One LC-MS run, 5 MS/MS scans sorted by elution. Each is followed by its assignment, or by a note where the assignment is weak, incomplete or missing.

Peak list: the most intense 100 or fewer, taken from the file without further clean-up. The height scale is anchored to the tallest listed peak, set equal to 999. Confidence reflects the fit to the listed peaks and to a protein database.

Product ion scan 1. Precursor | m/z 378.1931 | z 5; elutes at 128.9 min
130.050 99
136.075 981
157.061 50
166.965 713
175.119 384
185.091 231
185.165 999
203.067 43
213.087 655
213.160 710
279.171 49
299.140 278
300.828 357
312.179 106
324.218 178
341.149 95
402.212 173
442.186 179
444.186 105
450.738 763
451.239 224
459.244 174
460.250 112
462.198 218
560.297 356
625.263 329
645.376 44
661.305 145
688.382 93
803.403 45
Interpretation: TQHFFLPDPDKTFHR at M+1
Conf.: confident, 99%
Chemical formula: C88H124N24O23; Theoretical neutral mass: 1884.9271 Da; Cleavages seen: 8 of 14
Assignments: 175.12 y1, 312.18 y2, 459.24 y3, 560.30 y4, 688.38 y5, 803.40 y6, 402.21 y6 2+, 450.74 y7 2+, 300.83 y7 3+, 661.31 b5, 213.09 b2-NH3, 451.24 y7 2+ isotope, 460.25 y3 isotope

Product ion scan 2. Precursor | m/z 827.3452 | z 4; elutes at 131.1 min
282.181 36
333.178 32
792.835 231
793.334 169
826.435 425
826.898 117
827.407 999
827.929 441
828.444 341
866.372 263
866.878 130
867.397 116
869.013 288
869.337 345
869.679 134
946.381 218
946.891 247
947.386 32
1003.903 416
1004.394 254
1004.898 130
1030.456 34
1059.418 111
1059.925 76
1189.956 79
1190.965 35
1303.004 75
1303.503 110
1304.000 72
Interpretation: VSLEANSPEDEQDC[Carbamidomethyl]FSDNTHYSHFYDAK at M+1
Conf.: probable, 85%
Other possibilities: something else [unlikely, 15%]
Chemical formula: C141H197N37O54S; Theoretical neutral mass: 3304.3527 Da; Cleavages seen: 9 of 27
Assignments: 333.18 y3, 867.40 y7, 1030.46 y8, 792.84 y13 2+, 866.37 y14 2+, 946.38 y15 2+, 1003.90 y16 2+, 1189.96 y19 2+, 1303.00 y21 2+, 869.01 y21 3+, 1059.42 y17-NH3 2+, 282.18 b3-H2O, 793.33 y13 2+ isotope, 866.88 y14 2+ isotope, 1059.93 y17-NH3 2+ isotope, 1303.50 y21 2+ isotope, 1304.00 y21 2+ 2nd isotope

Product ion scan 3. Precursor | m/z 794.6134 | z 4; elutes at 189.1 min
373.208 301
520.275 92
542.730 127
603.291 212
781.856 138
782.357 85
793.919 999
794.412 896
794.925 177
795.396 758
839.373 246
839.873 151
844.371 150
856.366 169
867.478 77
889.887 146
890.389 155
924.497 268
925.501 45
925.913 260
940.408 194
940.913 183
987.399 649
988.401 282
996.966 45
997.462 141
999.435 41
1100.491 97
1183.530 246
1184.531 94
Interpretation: SYFHTYGMPVLTTN[Deamidated]C[Carbamidomethyl]SNNYGPLHFPEK
Conf.: likely, 75%
Other possibilities: SYFHTYGMPVLTTNC[Carbamidomethyl]SN[Deamidated]NYGPLHFPEK [unlikely, 10%]; SYFHTYGMPVLTTNC[Carbamidomethyl]SNN[Deamidated]YGPLHFPEK [unlikely, 5%]
Positional isomers that this scan does not fully resolve.
Assignments (first sequence): 373.21 y3, 520.28 y4, 867.48 y7, 924.50 y8, 781.86 y13 2+, 839.37 y14 2+, 889.89 y15 2+, 940.41 y16 2+, 996.97 y17 2+, 856.37 b7, 987.40 b8, 542.73 b9 2+, 1183.53 b10, 782.36 y13 2+ isotope, 839.87 y14 2+ isotope, 890.39 y15 2+ isotope, 925.50 y8 isotope, 940.91 y16 2+ isotope, 988.40 b8 isotope, 1184.53 b10 isotope

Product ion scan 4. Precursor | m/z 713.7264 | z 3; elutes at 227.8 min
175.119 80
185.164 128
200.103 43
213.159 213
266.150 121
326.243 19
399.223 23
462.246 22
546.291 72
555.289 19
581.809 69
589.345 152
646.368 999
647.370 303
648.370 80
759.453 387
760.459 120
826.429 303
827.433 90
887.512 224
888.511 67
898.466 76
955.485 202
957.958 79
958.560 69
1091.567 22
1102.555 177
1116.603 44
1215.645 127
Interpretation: LGVEIDQAPVSAAQLGGMLLR at M+1
Conf.: probable, 90%
Chemical formula: C93H160N26O29S; Theoretical neutral mass: 2137.1565 Da; Cleavages seen: 7 of 20
Assignments: 175.12 y1, 589.35 y5, 646.37 y6, 759.45 y7, 887.51 y8, 399.22 b4, 826.43 b8, 1091.57 b11-H2O, 200.10 int. QA, 647.37 y6 isotope, 648.37 y6 2nd isotope, 760.46 y7 isotope, 827.43 b8 isotope, 888.51 y8 isotope

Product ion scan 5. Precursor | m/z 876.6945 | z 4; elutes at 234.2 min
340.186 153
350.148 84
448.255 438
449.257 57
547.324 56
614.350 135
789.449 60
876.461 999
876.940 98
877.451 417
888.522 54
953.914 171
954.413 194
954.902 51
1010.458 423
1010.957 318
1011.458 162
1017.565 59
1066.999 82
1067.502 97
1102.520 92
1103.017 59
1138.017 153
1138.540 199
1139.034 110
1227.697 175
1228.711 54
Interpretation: YWLGKVEDENAGHDYELIAAPLEVELVPGFK at M+2
Conf.: probable, 90%
Chemical formula: C163H241N37O49; Theoretical neutral mass: 3500.7504 Da; Cleavages seen: 11 of 30
Assignments: 448.26 y4, 547.32 y5, 789.45 y7, 888.52 y8, 1017.57 y9, 1227.70 y11, 614.35 y11 2+, 350.15 b2, 953.91 b16 2+, 1010.46 b17 2+, 1067.00 b18 2+, 1102.52 b19 2+, 340.19 int. PLE, 449.26 y4 isotope, 954.41 b16 2+ isotope, 1010.96 b17 2+ isotope, 1011.46 b17 2+ 2nd isotope, 1067.50 b18 2+ isotope, 1103.02 b19 2+ isotope, 1228.71 y11 isotope

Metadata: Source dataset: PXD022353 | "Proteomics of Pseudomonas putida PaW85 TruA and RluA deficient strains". Organism: Pseudomonas putida KT2440. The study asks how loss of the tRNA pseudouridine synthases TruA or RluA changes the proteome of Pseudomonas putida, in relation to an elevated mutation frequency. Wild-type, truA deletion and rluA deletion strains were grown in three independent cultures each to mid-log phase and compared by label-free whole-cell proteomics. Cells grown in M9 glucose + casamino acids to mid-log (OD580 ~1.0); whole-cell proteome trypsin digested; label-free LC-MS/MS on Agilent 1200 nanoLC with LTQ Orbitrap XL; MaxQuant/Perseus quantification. Digestion: trypsin. Spectra were acquired on LTQ Orbitrap XL.